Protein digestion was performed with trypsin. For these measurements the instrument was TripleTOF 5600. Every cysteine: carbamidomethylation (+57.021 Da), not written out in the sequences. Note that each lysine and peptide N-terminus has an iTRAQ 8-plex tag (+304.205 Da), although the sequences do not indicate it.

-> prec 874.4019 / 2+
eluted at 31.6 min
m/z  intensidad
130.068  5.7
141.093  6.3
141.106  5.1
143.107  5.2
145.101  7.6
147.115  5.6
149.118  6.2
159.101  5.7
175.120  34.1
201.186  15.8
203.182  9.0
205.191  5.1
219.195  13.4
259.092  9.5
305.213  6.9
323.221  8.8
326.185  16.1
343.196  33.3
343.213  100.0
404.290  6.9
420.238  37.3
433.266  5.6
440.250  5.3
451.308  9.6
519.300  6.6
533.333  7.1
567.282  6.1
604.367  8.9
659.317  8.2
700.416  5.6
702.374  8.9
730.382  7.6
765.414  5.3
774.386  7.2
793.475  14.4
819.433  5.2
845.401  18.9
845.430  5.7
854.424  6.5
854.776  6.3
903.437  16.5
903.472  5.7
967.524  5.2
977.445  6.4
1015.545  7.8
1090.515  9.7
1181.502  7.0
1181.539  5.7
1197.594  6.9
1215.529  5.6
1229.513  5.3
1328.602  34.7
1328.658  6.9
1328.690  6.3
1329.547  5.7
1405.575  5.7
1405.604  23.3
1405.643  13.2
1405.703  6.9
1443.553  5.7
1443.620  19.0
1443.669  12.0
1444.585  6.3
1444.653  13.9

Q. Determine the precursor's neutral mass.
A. 1746.789 Da; that is (m/z − 1.00728) times 2.

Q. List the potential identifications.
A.
* DFYDMLSNDPAR, probability 99%

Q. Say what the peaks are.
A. y1 (175.120); y3 (343.213); y6 (659.317); y8 (903.437); y10 (1181.539); y11 (1328.602); b1 (420.238); b3 (730.382); b4 (845.401); b9 (1405.643); y3-NH3 (326.185); a3 (702.374); intact tag (305.213)

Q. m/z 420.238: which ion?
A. Ion: b1. m/z: 420.238. Corresponds to the first residue (D), charge 1+.

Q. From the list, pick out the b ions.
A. b1, b3, b4 and b9.

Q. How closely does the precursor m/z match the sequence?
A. Using the theoretical m/z of 874.4168, one obtains an error of -17.0 ppm.

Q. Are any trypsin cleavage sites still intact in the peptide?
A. None present.